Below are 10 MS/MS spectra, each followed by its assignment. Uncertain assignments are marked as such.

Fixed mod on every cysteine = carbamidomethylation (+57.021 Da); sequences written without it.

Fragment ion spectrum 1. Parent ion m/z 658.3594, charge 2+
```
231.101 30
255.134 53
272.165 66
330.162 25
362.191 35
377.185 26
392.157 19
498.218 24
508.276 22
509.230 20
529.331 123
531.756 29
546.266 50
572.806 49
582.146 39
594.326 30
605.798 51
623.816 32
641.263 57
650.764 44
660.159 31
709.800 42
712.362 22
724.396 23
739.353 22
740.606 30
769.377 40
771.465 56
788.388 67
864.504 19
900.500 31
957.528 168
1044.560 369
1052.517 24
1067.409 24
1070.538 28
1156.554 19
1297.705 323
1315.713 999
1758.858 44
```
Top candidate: GK(hib)SGEIEPVSVK (confidence 90%)
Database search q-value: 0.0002
Neutral mass: 1314.704 Da
Labelled peaks: b2-17 at 255.134 | b2 at 272.165 | y5 at 529.331 | b7-18 at 769.377 | y7 at 771.465 | y8 at 900.500 | y9 at 957.528 | y10 at 1044.560 | b10-18 at 1052.517 | b10 at 1070.538 | p at 1315.713

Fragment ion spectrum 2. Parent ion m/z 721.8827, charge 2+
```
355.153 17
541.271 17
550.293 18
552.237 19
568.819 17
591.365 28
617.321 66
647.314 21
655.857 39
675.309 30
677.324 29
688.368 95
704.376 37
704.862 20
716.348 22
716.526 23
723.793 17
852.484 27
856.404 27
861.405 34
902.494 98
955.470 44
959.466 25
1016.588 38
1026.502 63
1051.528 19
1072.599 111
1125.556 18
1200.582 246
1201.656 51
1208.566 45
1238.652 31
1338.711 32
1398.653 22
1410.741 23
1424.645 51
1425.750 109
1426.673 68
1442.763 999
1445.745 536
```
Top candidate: NQQGIK(hib)AEIEAR (confidence 40%); something unlisted (confidence 60%)
Neutral mass: 1441.751 Da
Labelled peaks: b5 at 541.271 | y5 at 617.321 | y11-18^2 at 655.857 | y6 at 688.368 | y7 at 902.494 | b8 at 955.470 | b9-17 at 1051.528 | y9 at 1072.599 | p at 1442.763

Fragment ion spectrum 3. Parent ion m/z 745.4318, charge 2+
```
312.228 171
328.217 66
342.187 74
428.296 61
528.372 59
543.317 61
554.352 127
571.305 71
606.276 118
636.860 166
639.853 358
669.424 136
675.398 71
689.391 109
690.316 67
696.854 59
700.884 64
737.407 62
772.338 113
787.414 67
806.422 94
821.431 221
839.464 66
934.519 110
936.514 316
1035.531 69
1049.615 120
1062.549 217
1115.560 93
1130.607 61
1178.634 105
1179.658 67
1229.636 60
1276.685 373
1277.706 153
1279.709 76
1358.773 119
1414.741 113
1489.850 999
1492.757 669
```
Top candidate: LVVELPHPVSSK(lac)L (confidence 90%)
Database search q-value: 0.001
Neutral mass: 1488.849 Da
Labelled peaks: b3 at 312.228 | b5 at 554.352 | y7 at 839.464 | y8 at 936.514 | y9 at 1049.615 | y10 at 1178.634 | y11 at 1277.706 | b12 at 1358.773

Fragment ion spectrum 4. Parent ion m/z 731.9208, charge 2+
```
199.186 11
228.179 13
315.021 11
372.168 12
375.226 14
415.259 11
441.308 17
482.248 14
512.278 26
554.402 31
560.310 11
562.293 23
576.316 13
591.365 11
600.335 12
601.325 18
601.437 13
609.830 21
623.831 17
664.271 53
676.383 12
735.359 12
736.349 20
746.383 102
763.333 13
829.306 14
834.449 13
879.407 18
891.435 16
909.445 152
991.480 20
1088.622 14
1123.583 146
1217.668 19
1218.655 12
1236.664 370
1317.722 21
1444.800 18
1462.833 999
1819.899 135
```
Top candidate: LLLK(hib)YSFHEVK (confidence 90%)
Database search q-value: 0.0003
Neutral mass: 1461.827 Da
Labelled peaks: internal-SFH at 372.168 | y3 at 375.226 | internal-LLK(hib) at 441.308 | y4 at 512.278 | b4 at 554.402 | y8^2 at 562.293 | b9-18^2 at 600.335 | y9-18^2 at 609.830 | y6 at 746.383 | y7-18 at 891.435 | y7 at 909.445 | b8 at 1088.622 | y8 at 1123.583 | b9 at 1217.668 | y9-18 at 1218.655 | y9 at 1236.664 | p at 1462.833

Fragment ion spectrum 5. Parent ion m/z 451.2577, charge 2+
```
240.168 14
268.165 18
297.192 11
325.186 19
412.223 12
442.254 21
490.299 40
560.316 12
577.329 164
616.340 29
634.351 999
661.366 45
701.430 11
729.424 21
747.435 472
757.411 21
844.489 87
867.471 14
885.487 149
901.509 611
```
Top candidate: GPIGSK(hib)TR (confidence 90%)
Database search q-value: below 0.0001
Neutral mass: 900.501 Da
Labelled peaks: a3 at 240.168 | b3 at 268.165 | a4 at 297.192 | b4 at 325.186 | b5 at 412.223 | p-18^2 at 442.254 | y3 at 490.299 | y4 at 577.329 | y5-18 at 616.340 | y5 at 634.351 | y6-18 at 729.424 | y6 at 747.435 | y7 at 844.489 | p at 901.509

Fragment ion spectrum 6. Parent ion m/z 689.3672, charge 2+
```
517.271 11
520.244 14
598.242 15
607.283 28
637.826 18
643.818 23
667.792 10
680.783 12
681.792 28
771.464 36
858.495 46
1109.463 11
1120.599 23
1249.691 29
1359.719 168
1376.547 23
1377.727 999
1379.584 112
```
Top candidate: EKDFSPEALK(hib)K (confidence 30%); EKDFSPEALKK(hib) (confidence 10%); something unlisted (confidence 60%)
Neutral mass: 1376.720 Da
Labelled peaks under the best match: b4 at 520.244 | b5 at 607.283 | y6 at 771.464 | y7 at 858.495 | y9 at 1120.599

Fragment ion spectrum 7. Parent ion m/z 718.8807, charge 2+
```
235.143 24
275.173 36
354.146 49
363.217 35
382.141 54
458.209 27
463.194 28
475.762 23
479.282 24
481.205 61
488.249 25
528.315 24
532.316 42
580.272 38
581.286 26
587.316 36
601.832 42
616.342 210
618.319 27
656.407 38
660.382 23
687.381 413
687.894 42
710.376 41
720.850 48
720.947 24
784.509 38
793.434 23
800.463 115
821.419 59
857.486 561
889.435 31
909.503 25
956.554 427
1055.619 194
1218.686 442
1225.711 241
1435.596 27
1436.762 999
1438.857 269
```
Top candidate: W(diox)YVVGLAGNAVQK (confidence 90%)
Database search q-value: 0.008
Neutral mass: 1435.747 Da
Labelled peaks: y2 at 275.173 | a2 at 354.146 | b2 at 382.141 | b3-18 at 463.194 | b3 at 481.205 | y11^2 at 528.315 | b4 at 580.272 | y6 at 616.342 | y7 at 687.381 | y8 at 800.463 | b7 at 821.419 | y9 at 857.486 | y10 at 956.554 | y11 at 1055.619 | y12 at 1218.686 | p at 1436.762

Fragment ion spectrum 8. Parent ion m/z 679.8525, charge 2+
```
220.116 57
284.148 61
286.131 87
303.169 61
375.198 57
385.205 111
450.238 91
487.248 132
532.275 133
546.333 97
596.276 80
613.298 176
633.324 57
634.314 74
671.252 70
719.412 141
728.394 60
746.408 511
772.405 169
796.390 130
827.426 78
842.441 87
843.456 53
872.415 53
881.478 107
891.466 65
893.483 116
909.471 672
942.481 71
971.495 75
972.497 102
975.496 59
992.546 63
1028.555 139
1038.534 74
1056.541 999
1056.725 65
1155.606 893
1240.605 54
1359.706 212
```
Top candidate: LAEAFK(hib)YFVQG (confidence 90%)
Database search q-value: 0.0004
Neutral mass: 1357.690 Da
Labelled peaks: y3 at 303.169 | b4 at 385.205 | y4 at 450.238 | b5 at 532.275 | y5-17 at 596.276 | y5 at 613.298 | b10-18^2 at 633.324 | b6-18 at 728.394 | b6 at 746.408 | y6 at 827.426 | a7 at 881.478 | b7-18 at 891.466 | b7 at 909.471 | b8-18 at 1038.534 | b8 at 1056.541 | b9 at 1155.606

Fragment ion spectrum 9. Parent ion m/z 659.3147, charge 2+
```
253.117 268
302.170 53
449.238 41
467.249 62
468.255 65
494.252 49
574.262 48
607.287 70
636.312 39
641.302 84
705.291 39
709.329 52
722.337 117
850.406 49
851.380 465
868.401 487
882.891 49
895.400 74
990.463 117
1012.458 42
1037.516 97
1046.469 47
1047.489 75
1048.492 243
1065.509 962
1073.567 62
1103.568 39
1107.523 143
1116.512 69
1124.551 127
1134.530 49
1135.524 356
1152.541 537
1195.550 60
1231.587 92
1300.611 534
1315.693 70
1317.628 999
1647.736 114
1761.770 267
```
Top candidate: GIWHNNEK(hib)SF (confidence 90%)
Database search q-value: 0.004
Neutral mass: 1316.615 Da
Labelled peaks: y2 at 253.117 | internal-K(hib)S at 302.170 | y3-18 at 449.238 | y3 at 467.249 | b4 at 494.252 | y8^2 at 574.262 | b6 at 722.337 | b7 at 851.380 | a8 at 1037.516 | b8-17 at 1048.492 | b8 at 1065.509 | a9 at 1124.551 | b9-18 at 1134.530 | b9-17 at 1135.524 | b9 at 1152.541 | p at 1317.628

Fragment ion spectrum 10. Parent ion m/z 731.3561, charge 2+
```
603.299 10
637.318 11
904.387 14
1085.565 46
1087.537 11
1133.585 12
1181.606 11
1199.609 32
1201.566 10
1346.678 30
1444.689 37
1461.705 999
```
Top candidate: DFNPK(hib)HFLDDK (confidence 35%); something unlisted (confidence 65%)
Neutral mass: 1460.698 Da
Labelled peaks: y5 at 637.318 | y8 at 1085.565 | y9-18 at 1181.606 | y9 at 1199.609 | y10 at 1346.678 | p at 1461.705

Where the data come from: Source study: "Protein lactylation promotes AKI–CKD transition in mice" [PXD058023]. Material from Mus musculus was analysed. Protease for the digest: trypsin. Acquisition was done on timsTOF Pro. Note that fragments of known charge are reported as if singly charged.